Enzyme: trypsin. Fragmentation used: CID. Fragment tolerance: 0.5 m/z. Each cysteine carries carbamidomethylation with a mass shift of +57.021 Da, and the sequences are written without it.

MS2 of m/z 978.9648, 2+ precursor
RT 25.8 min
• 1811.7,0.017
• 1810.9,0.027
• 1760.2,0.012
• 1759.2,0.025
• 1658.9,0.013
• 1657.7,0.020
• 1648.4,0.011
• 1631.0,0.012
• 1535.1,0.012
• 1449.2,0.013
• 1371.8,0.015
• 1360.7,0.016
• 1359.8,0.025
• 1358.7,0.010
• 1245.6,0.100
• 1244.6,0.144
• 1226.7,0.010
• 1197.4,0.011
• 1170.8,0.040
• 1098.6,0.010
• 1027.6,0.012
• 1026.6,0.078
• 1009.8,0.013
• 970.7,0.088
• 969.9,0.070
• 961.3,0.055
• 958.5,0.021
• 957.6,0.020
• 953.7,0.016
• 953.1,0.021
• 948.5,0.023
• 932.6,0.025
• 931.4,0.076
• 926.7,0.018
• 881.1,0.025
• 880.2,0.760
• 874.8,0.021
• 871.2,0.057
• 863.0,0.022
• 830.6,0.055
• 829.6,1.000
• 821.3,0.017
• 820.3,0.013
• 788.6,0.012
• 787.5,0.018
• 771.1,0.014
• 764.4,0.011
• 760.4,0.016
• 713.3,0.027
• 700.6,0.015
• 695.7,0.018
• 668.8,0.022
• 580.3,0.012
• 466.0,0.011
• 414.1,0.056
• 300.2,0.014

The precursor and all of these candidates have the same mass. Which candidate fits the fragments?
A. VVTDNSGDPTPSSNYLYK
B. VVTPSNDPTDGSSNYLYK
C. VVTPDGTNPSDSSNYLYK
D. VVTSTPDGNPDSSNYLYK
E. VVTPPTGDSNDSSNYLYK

Pick B, VVTPSNDPTDGSSNYLYK. Matches among the b and y ions: 13 for A, 17 for B, 13 for C, 13 for D and 12 for E.

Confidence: 99%
Fragment ions: 713.3 -> b(7), 829.6 -> y(15)++, 871.2 -> y(16)-H2O++, 874.8 -> y(7), 880.2 -> y(16)++, 931.4 -> y(8), 1026.6 -> b(10), 1027.6 -> b(10) iso1, 1170.8 -> b(12), 1244.6 -> y(11), 1245.6 -> y(11) iso1, 1359.8 -> y(12), 1360.7 -> y(12) iso1, 1371.8 -> b(14), 1810.9 -> b(17), 1811.7 -> b(17) iso1